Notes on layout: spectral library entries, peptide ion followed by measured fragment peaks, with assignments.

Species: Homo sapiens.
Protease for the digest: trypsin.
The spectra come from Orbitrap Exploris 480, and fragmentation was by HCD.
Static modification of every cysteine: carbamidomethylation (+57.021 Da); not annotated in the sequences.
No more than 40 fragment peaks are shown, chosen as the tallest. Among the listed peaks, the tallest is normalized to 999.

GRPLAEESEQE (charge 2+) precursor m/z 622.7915
129.102  58 / 147.113  79 / 148.060  184 <y1> / 187.108  59 / 197.104  65 <b2-NH3> / 199.072  71 <int ES-H2O> /
206.958  50 / 214.130  144 <b2> / 217.082  68 <int ES> / 227.292  661 / 227.300  999 / 240.098  53 /
241.082  97 / 258.108  244 <y2-H2O> / 259.093  196 <y2-NH3> / 276.119  149 <y2> / 298.013  47 / 328.114  55 /
368.694  49 / 387.081  44 / 388.135  46 <y3-NH3> / 411.709  123 <b8-H2O^2> / 424.267  81 <b4> / 457.157  46 /
476.232  52 <b9-H2O^2> / 476.732  77 / 495.304  74 <b5> / 534.969  55 / 725.395  53 <a7> / 753.389  267 <b7> /
812.427  68 <a8> / 822.410  96 <b8-H2O> / 826.291  50 / 840.419  237 <b8> / 876.919  48 / 941.468  126 <a9> /
943.184  58 / 969.464  514 <b9> / 1069.526  58 <a10> / 1097.523  136 <b10>
Est. probability: 0.99